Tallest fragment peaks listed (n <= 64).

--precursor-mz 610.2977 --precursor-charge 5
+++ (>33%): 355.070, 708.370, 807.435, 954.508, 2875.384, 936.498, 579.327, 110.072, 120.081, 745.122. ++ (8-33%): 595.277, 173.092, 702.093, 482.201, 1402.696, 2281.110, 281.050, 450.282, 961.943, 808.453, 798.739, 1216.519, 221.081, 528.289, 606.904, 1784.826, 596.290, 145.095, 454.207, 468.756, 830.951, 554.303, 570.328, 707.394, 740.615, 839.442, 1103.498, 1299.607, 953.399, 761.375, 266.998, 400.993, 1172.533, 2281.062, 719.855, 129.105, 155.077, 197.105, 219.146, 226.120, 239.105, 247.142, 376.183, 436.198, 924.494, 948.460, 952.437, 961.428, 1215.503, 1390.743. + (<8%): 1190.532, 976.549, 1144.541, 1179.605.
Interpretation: ATAGDTHLGGEDFDNRLVSHFVEEFKR
Certainty: fairly high, 90%
Molecular formula: C133H199N39O44 | Precursor mass error: -0.4 ppm | Share of listed intensity explained: 47% | Cleavages seen: 10 of 26 | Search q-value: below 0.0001 | Order not fixed by the main ion series: A1-T2, A3-H7, G9-D14, N15-R16, L17-H20, F25-R27
Annotation:
450.282 y3 +FKR
579.327 y4 +E
708.370 y5 +E
807.435 y6 +V
954.508 y7 +F
1390.743 y11
830.951 y13++ +NR
554.303 y13+++
2281.110 y19
798.739 y20+++ +L
2875.384 y25
173.092 b2 +AT
1299.607 b24++
936.498 y7-H2O
468.756 y7-H2O++
226.120 b3-H2O
145.095 a2
110.072 Imm-H
120.081 Imm-F

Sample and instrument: Sample: Sus scrofa domesticus. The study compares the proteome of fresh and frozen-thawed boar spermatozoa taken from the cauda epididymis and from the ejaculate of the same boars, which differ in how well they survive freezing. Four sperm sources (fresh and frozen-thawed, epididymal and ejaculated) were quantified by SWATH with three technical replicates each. The sample: material: spermatozoa. Digestion protease: trypsin. Measured on TripleTOF 5600.